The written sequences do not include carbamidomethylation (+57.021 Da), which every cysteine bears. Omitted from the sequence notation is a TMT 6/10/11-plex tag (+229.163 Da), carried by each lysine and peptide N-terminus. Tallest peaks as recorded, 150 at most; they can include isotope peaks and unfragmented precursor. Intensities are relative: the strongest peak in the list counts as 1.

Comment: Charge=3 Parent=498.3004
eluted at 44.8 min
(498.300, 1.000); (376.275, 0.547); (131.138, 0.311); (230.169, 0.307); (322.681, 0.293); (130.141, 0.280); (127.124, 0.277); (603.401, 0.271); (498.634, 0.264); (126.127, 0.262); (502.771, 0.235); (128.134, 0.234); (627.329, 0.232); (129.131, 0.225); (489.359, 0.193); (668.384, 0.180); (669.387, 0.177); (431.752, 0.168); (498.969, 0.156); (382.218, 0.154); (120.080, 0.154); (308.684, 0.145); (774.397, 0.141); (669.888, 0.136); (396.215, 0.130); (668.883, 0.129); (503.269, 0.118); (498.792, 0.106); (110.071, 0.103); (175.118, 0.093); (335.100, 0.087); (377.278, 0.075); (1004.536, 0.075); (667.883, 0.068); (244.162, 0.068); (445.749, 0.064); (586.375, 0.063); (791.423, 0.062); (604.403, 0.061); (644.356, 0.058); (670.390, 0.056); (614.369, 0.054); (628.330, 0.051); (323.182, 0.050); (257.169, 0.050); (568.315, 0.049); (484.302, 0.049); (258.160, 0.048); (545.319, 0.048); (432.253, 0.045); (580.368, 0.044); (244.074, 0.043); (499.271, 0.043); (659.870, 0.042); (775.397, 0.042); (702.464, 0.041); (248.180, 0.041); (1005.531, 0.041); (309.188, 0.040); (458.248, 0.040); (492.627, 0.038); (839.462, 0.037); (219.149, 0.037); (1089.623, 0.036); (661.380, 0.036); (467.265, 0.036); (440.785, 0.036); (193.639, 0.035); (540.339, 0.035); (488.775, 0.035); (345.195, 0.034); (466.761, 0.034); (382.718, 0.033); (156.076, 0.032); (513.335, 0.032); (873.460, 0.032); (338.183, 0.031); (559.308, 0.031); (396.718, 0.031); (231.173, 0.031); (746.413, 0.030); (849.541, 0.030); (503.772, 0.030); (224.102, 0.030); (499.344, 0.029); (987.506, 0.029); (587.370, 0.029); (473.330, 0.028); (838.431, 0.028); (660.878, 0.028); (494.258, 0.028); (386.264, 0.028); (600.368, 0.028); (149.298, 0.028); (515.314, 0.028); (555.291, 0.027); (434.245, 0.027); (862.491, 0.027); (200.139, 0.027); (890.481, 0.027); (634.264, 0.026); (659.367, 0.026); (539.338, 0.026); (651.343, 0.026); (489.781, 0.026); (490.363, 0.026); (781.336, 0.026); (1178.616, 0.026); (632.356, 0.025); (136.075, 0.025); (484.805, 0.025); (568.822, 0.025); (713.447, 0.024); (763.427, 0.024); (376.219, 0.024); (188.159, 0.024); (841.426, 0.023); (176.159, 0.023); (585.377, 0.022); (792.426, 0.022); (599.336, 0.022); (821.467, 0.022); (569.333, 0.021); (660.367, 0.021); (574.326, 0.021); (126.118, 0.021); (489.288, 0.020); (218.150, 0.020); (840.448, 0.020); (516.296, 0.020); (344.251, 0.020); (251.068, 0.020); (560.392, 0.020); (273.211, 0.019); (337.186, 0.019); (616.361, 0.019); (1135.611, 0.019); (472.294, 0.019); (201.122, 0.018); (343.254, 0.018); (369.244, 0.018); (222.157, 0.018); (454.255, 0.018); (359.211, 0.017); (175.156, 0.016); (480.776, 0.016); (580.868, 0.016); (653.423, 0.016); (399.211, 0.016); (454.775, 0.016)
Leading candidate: REEFVNIK (almost certain)
Modifications: only the fixed ones
Monoisotopic mass: 1491.8815 Da
Error: -1.4 ppm
Share of listed intensity explained: 62%
Bonds covered: 7 of 7
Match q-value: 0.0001
Precursor neutral mass: 1491.879 Da
Explained peaks:
120.08	imm(F)
126.12	tag reporter
126.13	tag reporter
127.12	tag reporter
128.13	tag reporter
129.13	tag reporter
130.14	tag reporter
131.14	tag reporter
193.64	b1^2+
230.17	whole tag
231.17	whole tag isotope
258.16	b2^2+
322.68	b3^2+
323.18	b3^2+ isotope
376.28	y1
377.28	y1 isotope
396.22	b4^2+
396.72	b4^2+ isotope
445.75	b5^2+
489.36	y2
490.36	y2 isotope
492.63	prec-17^3+
494.26	b6-17^2+
498.30	prec^3+
498.63	prec^3+ isotope
498.97	prec^3+ 2nd isotope
502.77	b6^2+
503.27	b6^2+ isotope
503.77	b6^2+ 2nd isotope
515.31	b2
559.31	b7^2+
586.38	y3-17
603.40	y3
604.40	y3 isotope
616.36	a3
627.33	b3-17
628.33	b3-17 isotope
644.36	b3
702.46	y4
763.43	a4
774.40	b4-17
775.40	b4-17 isotope
791.42	b4
792.43	b4 isotope
849.54	y5
873.46	b5-17
987.51	b6-17
1004.54	b6
1005.53	b6 isotope

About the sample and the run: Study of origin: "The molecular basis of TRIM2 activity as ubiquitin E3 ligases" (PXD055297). The study's record names Homo sapiens and Mus musculus. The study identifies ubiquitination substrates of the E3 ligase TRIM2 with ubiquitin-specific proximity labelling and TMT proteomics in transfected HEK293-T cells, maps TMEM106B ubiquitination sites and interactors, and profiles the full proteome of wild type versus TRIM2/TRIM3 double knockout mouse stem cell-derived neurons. Conditions of this sample: method: TMT isobaric labelling, high pH reversed-phase fractionation, nanoLC-MS/MS DDA; fraction: fraction 11. Protease used: trypsin. The peptide ions were fragmented by HCD.